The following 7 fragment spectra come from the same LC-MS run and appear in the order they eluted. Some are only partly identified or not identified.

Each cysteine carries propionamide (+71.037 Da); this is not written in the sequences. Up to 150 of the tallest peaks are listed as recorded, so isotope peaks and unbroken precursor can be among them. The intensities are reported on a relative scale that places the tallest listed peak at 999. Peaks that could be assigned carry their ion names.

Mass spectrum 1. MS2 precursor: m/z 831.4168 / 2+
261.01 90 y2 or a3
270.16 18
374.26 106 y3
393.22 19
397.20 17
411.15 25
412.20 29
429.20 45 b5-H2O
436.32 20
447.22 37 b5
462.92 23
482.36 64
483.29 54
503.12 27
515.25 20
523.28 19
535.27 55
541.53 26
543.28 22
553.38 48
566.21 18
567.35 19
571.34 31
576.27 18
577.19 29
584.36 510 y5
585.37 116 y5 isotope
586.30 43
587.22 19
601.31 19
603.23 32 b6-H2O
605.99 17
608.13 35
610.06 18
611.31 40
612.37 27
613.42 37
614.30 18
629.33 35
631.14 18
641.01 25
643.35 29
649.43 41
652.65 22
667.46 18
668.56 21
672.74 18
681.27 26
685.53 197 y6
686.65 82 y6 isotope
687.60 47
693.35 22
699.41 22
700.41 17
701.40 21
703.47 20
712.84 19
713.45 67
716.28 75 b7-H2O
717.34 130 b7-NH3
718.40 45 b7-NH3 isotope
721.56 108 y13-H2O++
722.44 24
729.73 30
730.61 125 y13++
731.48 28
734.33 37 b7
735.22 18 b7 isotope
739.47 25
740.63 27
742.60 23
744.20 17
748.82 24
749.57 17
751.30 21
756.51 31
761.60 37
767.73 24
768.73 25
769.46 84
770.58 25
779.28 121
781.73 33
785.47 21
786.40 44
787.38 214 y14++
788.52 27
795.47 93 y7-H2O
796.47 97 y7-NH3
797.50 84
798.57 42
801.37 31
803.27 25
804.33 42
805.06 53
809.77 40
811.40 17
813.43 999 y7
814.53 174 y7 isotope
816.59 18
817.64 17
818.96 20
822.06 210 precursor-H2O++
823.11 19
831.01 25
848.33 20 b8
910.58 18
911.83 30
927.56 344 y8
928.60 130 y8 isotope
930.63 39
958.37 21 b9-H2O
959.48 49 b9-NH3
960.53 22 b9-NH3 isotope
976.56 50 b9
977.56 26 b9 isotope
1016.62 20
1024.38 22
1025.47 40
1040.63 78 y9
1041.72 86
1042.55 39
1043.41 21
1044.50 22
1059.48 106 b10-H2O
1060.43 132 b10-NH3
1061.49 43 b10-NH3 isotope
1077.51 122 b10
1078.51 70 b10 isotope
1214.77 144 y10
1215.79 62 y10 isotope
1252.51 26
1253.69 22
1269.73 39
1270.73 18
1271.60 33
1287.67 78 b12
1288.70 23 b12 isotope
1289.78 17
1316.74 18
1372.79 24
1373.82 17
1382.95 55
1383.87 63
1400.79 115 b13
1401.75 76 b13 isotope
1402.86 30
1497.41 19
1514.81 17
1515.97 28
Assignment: SNSGTCINQTPIINK at M+1 - 90%
Modifications: only the fixed ones
Calculated mass: 1659.8250 Da
Backbone bonds with an ion: 10 of 14

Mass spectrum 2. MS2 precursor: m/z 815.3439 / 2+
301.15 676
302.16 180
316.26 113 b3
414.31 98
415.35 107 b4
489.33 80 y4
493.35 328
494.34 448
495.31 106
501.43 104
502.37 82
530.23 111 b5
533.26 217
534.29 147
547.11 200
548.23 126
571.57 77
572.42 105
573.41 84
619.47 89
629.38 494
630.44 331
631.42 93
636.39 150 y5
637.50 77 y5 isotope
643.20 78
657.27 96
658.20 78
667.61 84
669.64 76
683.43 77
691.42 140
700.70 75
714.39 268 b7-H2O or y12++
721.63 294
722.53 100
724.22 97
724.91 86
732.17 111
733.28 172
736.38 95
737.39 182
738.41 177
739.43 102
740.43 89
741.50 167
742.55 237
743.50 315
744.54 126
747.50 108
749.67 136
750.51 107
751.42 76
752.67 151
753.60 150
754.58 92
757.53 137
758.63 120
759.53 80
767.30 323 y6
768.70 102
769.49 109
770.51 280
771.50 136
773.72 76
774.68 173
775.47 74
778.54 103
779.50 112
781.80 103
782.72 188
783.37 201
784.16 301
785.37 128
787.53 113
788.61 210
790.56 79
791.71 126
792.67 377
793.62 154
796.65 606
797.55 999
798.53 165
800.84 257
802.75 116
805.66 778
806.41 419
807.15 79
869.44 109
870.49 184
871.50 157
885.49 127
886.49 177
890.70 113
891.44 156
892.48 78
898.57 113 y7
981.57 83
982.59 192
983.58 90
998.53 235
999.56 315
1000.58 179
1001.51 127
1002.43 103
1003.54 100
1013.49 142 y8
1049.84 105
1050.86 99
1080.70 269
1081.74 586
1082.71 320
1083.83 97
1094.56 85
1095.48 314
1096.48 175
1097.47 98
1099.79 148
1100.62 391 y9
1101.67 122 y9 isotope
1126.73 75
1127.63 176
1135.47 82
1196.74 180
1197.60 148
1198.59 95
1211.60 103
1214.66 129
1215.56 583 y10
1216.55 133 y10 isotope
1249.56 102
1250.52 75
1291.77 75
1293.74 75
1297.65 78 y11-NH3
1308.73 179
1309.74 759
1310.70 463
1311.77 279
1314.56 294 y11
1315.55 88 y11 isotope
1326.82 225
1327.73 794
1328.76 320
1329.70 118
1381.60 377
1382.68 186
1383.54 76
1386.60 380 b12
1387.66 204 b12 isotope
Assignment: MAIVDSDMMM(ox)NMPK - 50% or MAIVDSDMMMNM(ox)PK - 20% or MAIVDSDMM(ox)MNMPK - 15% or other - 15%
Too few site-determining ions to place the modification firmly.

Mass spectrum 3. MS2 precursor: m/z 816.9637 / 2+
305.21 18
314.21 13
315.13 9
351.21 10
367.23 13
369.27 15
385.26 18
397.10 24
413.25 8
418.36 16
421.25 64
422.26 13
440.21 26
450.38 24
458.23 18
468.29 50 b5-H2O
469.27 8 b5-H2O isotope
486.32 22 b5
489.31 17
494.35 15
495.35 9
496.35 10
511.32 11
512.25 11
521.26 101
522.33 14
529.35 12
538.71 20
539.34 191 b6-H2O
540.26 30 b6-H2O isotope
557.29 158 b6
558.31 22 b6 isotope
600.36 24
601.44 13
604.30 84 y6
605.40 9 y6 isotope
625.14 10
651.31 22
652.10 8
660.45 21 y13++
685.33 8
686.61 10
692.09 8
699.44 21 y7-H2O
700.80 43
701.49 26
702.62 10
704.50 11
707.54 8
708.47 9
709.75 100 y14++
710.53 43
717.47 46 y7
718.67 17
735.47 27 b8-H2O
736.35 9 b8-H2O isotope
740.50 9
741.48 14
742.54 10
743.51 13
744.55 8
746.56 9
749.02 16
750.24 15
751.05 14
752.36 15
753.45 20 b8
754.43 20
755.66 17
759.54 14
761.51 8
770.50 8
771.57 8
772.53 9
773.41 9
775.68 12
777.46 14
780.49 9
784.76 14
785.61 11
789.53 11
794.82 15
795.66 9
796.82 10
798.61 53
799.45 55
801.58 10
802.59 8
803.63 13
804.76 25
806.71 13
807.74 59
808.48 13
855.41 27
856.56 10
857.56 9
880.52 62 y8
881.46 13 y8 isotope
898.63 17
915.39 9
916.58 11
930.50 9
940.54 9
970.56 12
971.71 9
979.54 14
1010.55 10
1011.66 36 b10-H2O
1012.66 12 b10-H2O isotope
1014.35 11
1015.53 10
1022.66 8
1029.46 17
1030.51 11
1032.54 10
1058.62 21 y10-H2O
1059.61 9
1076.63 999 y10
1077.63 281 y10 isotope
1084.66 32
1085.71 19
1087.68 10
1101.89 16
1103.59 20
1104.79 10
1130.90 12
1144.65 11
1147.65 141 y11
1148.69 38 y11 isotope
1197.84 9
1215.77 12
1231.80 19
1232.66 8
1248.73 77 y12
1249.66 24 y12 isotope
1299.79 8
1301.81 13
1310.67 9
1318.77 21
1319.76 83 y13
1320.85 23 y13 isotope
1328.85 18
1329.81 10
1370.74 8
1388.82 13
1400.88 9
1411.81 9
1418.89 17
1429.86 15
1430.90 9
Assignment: TLVATAPVYLN(deam)ALTGK - 99%
Modifications: deamidation on N11
Calculated mass: 1631.9134 Da
Mass error: -0.4 ppm
Backbone bonds with an ion: 8 of 15

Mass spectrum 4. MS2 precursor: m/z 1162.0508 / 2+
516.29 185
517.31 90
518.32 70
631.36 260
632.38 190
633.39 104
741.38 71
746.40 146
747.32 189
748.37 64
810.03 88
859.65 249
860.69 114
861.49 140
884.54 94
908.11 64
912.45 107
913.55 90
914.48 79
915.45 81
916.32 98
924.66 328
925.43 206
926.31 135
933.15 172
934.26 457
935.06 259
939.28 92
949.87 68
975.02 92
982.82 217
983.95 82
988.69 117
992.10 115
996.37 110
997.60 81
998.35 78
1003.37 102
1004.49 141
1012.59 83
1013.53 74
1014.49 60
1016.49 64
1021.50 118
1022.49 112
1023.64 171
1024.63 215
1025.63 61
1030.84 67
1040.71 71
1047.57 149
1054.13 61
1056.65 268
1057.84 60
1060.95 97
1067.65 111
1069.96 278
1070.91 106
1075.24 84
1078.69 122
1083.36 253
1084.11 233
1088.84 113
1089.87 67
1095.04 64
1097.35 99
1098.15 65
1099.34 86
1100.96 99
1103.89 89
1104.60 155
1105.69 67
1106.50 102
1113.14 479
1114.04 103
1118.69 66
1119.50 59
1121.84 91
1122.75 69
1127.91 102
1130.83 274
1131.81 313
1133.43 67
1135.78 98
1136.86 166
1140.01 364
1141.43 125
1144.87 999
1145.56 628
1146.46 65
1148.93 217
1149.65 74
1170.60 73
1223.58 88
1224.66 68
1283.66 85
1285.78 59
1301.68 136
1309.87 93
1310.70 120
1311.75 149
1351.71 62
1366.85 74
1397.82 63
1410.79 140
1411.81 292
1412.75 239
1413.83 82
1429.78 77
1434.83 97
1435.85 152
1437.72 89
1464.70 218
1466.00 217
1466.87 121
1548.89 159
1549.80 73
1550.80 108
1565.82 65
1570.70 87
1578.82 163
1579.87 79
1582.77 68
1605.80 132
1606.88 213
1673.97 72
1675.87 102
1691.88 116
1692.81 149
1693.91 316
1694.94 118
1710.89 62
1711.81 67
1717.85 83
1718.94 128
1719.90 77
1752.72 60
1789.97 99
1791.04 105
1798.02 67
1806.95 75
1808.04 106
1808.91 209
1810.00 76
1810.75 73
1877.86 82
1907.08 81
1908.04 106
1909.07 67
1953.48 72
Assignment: unidentified

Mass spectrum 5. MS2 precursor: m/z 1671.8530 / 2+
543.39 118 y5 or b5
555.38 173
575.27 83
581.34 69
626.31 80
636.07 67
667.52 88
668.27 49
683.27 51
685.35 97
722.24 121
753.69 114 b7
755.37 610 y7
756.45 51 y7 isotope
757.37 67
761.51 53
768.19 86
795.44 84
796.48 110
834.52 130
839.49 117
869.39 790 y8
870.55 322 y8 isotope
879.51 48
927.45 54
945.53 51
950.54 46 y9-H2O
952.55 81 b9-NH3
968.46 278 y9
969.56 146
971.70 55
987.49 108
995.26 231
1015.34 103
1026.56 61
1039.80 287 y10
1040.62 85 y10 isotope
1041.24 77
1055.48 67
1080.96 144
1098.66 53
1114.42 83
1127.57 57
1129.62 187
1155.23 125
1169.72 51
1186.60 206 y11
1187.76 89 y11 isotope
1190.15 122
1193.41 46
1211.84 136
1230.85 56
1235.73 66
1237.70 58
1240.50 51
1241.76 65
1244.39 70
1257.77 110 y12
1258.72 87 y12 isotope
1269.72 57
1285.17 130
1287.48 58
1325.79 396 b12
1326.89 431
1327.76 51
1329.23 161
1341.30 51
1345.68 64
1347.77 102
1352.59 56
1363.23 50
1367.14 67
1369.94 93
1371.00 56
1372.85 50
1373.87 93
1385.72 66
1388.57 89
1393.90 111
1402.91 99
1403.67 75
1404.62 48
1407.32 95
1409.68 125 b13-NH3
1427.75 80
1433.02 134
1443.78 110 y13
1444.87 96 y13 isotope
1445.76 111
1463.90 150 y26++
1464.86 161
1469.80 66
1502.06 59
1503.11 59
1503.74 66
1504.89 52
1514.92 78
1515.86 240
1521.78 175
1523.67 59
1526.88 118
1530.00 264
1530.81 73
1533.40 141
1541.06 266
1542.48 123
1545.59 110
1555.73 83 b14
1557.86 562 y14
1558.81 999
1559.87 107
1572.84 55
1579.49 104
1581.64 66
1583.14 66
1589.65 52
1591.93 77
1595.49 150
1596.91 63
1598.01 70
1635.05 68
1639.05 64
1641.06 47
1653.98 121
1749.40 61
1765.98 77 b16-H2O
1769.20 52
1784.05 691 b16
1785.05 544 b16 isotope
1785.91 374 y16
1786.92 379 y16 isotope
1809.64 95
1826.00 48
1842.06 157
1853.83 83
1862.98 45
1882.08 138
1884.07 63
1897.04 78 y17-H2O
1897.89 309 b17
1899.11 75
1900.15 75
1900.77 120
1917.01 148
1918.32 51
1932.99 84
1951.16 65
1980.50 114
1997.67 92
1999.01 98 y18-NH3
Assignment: ALVMKPIDTQLDTELDNWAFAVNPDEVAPK at M+2 - 80% or ALVMKPIDTQ(deam)LDTELDNWAFAVNPDEVAPK at M+1 - 10% or ALVMKPIDTQLDTELDN(deam)WAFAVNPDEVAPK at M+1 - 5%
A deamidated peptide is hard to tell from a heavier isotope of the unmodified one.

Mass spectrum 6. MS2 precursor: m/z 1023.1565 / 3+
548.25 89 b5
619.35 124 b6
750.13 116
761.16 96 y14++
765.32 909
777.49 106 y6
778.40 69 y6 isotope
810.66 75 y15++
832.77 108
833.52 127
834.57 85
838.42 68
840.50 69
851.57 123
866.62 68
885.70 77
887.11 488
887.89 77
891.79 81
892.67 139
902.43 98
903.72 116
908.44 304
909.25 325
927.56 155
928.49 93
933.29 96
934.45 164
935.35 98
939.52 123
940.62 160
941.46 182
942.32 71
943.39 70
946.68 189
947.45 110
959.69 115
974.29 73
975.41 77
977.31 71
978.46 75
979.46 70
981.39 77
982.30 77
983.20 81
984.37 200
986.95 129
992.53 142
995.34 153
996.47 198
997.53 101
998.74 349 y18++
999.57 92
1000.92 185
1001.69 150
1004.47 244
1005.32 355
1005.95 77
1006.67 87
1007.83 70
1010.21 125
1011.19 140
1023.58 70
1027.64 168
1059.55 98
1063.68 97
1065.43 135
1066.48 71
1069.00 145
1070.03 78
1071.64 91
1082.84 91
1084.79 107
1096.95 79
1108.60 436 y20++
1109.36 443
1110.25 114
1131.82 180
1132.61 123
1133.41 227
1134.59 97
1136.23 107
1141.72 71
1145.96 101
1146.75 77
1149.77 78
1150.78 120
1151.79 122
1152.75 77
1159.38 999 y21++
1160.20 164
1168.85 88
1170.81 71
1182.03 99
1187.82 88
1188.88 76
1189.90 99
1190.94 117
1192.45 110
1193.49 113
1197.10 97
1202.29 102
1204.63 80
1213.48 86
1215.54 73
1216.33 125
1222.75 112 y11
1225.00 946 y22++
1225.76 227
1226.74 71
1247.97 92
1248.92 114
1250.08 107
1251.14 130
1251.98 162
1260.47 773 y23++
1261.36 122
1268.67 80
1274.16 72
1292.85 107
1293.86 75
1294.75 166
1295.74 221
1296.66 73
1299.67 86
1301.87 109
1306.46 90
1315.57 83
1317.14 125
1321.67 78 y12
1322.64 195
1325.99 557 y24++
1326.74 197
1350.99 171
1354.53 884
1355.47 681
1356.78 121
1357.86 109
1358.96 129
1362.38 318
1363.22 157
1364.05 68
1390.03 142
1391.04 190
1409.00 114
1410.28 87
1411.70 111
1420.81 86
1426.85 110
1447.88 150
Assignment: DLGMMAMTYGNVYVAQVAMGADKNQFIK at M+1 - 60% or DLGMMAMTYGN(deam)VYVAQVAMGADKNQFIK - 25% or DLGMMAMTYGNVYVAQVAMGADKN(deam)QFIK - 5%
A deamidated peptide is hard to tell from a heavier isotope of the unmodified one.

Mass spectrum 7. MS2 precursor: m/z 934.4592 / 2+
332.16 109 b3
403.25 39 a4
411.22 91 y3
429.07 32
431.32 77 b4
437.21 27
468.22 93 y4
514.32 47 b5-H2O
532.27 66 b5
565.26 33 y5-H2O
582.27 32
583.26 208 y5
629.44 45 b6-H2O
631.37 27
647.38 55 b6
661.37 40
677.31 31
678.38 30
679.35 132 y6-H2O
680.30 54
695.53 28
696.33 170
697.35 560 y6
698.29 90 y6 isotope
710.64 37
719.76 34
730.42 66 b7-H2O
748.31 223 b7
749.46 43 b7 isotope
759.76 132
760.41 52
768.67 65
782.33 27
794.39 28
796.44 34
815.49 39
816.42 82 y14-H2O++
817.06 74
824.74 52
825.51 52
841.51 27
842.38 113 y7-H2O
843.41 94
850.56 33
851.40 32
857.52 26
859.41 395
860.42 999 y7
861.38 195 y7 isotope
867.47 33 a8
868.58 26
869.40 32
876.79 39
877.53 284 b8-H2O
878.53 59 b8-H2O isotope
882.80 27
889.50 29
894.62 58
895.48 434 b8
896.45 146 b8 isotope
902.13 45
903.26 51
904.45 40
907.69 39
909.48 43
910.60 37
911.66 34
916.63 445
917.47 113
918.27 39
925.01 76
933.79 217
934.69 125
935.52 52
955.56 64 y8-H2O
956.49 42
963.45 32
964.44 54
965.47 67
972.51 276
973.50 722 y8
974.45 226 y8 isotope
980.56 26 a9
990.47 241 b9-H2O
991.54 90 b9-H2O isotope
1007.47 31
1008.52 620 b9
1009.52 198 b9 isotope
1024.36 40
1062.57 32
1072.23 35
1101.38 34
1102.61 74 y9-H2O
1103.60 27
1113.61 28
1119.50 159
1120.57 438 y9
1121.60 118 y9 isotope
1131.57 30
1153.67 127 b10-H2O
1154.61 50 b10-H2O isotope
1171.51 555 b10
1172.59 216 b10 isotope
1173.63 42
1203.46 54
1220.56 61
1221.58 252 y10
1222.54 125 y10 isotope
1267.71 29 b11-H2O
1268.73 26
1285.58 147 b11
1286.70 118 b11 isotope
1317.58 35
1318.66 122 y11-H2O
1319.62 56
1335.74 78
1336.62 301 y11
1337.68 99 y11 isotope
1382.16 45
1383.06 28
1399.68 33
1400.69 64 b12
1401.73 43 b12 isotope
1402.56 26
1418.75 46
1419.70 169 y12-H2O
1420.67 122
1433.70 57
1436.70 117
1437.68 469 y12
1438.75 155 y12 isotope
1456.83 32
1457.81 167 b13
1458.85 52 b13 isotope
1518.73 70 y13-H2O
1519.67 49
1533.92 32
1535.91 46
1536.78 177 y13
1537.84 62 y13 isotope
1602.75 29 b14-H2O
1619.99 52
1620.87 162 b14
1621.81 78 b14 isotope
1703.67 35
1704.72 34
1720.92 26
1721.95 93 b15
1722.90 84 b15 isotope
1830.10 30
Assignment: AFIVTDTFLYNN(deam)GYTK - 98%
Modifications: deamidation on N12
Calculated mass: 1866.9040 Da
Mass error: -0.1 ppm
Backbone bonds with an ion: 13 of 15

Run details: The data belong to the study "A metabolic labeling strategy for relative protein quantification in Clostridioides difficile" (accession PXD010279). The sample material stems from Clostridioides difficile 630. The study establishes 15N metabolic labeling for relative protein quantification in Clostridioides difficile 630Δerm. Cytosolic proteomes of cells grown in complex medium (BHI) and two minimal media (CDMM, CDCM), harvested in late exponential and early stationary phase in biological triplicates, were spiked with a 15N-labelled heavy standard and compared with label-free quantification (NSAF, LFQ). Sample details: strain: 630Δerm; material: cells; extract: cytosolic protein fraction; medium: brain heart infusion (BHI) complex medium; time: late exponential phase; internal standard: 15N-labelled cells grown on 15N-CDCM. Digestion was done with trypsin. Fragmentation: CID; instrument: LTQ Orbitrap Velos. Fragment m/z values are accurate only to about 0.5.